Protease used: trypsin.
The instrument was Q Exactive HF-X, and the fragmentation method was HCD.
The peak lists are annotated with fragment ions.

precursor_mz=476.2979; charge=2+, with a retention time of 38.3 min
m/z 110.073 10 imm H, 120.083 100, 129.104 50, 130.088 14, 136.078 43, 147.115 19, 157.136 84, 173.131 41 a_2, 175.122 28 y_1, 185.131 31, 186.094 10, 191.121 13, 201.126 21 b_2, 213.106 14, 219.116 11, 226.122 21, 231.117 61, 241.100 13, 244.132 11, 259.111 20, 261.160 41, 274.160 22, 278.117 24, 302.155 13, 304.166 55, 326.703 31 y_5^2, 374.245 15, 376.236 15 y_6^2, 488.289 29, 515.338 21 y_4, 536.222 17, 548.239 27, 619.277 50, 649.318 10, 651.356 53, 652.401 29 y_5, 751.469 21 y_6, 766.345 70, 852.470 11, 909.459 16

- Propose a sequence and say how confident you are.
  SIVHNILR
Estimated confidence: high

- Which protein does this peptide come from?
  Cell division protein FtsA (ftsA, A0A1D2LTL3, Brochothrix thermosphacta), residues 164 to 171.

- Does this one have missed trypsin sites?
  Missed sites: 0.